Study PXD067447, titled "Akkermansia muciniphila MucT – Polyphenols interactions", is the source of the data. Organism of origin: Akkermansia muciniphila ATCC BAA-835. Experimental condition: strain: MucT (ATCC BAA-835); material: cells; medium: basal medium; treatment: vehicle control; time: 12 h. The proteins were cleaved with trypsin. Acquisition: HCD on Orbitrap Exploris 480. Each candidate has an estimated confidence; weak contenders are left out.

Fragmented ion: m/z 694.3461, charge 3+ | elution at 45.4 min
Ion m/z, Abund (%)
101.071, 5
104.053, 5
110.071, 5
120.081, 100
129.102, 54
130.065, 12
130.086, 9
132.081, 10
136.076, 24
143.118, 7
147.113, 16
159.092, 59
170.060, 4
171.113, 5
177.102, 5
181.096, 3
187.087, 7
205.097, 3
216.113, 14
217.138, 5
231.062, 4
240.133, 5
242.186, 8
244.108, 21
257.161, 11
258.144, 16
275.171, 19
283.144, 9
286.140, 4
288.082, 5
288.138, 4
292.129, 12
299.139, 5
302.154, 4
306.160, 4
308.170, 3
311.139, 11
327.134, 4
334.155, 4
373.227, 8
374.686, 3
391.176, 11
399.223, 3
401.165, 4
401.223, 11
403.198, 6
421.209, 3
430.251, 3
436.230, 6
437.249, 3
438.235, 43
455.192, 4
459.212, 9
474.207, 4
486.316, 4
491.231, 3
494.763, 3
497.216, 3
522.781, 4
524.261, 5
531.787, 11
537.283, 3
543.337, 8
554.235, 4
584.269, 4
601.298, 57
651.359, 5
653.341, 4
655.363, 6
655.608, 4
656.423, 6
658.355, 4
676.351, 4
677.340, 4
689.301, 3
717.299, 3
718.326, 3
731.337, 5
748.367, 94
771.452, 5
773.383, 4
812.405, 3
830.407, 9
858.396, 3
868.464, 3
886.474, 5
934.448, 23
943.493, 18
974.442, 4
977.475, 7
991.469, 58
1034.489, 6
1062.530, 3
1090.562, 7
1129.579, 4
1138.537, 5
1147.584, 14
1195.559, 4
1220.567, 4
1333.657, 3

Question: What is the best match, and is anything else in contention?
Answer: IKMLGLDDGFGWFYYQK
Probability correct: 99%
Alternatives: nothing close

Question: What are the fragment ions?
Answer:
* 147.113 = y(1)+
* 275.171 = y(2)+
* 438.235 = y(3)+
* 601.298 = y(4)+
* 748.367 = y(5)+
* 374.686 = y(5)++
* 934.448 = y(6)+
* 991.469 = y(7)+
* 1138.537 = y(8)+
* 1195.559 = y(9)+
* 242.186 = b(2)+
* 373.227 = b(3)+
* 486.316 = b(4)+
* 543.337 = b(5)+
* 656.423 = b(6)+
* 886.474 = b(8)+
* 943.493 = b(9)+
* 1090.562 = b(10)+
* 1147.584 = b(11)+
* 1333.657 = b(12)+
* 129.102 = y(1)-H2O+
* 130.086 = y(1)-NH3+
* 257.161 = y(2)-H2O+
* 258.144 = y(2)-NH3+
* 421.209 = y(3)-NH3+
* 584.269 = y(4)-NH3+
* 731.337 = y(5)-NH3+
* 459.212 = y(6)-NH3++
* 974.442 = y(7)-NH3+
* 868.464 = b(8)-H2O+
* 1129.579 = b(11)-H2O+
* 143.118 = internal LG-CO
* 171.113 = internal LG
* 177.102 = internal GF-CO
* 205.097 = internal GF
* 216.113 = internal GW-CO
* 231.062 = internal DD
* 244.108 = internal GW
* 283.144 = internal FY-CO
* 286.140 = internal GLD
* 288.082 = internal DDG
* 292.129 = internal YQ
* 299.139 = internal YY-CO
* 302.154 = internal MLG
* 306.160 = internal WF-CO
* 311.139 = internal FY
* 327.134 = internal YY
* 334.155 = internal WF
* 391.176 = internal FGW
* 399.223 = internal LGLD
* 401.165 = internal GLDD
* 430.251 = internal KMLG
* 455.192 = internal YYQ
* 497.216 = internal WFY
* 101.071 = Imm-Q
* 104.053 = Imm-M
* 120.081 = Imm-F
* 136.076 = Imm-Y
* 159.092 = Imm-W

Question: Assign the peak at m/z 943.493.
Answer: m/z 943.493: b(9)+, the first 9 residues (IKMLGLDDG), charge 1+.

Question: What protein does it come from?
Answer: Tetratricopeptide TPR_2 repeat protein (Amuc_0544, B2UP12), residues 66 to 82.